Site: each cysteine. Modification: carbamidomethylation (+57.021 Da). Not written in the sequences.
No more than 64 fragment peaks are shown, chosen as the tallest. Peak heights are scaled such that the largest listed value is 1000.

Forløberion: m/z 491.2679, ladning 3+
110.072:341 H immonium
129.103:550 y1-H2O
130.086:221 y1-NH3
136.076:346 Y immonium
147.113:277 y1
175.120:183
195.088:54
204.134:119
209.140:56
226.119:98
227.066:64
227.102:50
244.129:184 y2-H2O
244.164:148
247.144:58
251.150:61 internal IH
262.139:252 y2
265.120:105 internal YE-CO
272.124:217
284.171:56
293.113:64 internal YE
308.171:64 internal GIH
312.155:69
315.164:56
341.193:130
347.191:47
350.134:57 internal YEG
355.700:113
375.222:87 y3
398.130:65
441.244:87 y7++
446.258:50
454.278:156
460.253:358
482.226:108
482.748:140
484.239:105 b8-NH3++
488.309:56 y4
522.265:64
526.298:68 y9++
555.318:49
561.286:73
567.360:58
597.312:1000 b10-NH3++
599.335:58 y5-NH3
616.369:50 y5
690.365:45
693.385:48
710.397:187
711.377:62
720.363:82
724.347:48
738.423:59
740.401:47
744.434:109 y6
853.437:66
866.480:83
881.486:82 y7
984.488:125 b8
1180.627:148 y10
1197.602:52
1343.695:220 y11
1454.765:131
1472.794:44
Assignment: KYEGIHQQLLDK - 99%
Modifications: none
Chemical formula: C66H106N18O20
Calculated monoisotopic mass: 1470.7831 Da
Mass error: -0.8 ppm
Bonds covered: 10 of 11
Stretches of unproven order: G4-I5

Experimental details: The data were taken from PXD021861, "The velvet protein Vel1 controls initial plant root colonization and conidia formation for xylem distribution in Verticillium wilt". The sample derives from Verticillium dahliae JR2. The sample was digested using trypsin. Instrument of acquisition: Q Exactive HF. Peaks come from MaxQuant's processed lists, in which most multiply charged fragments are given as 1+.